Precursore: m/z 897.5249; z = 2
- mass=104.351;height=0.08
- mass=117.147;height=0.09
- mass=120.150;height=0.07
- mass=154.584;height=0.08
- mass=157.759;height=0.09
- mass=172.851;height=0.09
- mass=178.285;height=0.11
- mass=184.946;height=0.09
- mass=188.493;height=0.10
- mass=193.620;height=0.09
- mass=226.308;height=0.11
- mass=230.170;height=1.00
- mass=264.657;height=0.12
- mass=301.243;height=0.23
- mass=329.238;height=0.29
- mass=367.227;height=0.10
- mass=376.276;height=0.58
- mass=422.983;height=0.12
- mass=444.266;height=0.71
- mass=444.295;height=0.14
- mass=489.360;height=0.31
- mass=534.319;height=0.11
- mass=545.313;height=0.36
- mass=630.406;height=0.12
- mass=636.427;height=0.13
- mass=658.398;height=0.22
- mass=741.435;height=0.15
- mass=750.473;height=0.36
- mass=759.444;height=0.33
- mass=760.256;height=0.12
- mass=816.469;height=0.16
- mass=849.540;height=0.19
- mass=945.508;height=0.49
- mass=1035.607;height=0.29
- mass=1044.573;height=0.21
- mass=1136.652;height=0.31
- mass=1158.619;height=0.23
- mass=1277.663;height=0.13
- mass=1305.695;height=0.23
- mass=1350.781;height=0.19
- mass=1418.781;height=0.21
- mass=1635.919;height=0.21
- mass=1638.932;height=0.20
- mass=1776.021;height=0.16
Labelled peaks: 376.28 -> y1 +K[+229.1629], 489.36 -> y2 +L, 636.43 -> y3 +F, 750.47 -> y4 +N, 849.54 -> y5 +V, 1035.61 -> y7 +GE, 1136.65 -> y8 +T, 1350.78 -> y10 +TL, 329.24 -> b1 +[+229.1629]-V, 444.27 -> b2 +D, 545.31 -> b3 +T, 658.40 -> b4 +L, 759.44 -> b5 +T, 816.47 -> b6 +G, 945.51 -> b7 +E, 1044.57 -> b8 +V, 1158.62 -> b9 +N, 1305.70 -> b10 +F, 1418.78 -> b11 +L, 741.44 -> b5-H2O, 301.24 -> a1, 630.41 -> a4, 230.17 -> intact tag
Proposed sequence: [+229.1629]-VDTLTGEVNFLK[+229.1629] (99%)
Modified residues: a TMT 6/10/11-plex tag on the N-terminus and a TMT 6/10/11-plex tag on K12
Elemental formula: C76[13C]8H138N16[15N]2O24
Calculated mass: 1793.0340 Da
Precursor mass error: +0.7 ppm
Intensity explained: 75%
Bond coverage: 11 of 11
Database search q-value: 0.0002
Measured neutral mass: 1793.035 Da

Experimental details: Biological source: Canis lupus familiaris. Conditions of this sample: strain: MDCK-II. The sample was digested using trypsin. Spectra were acquired on Orbitrap Fusion Lumos.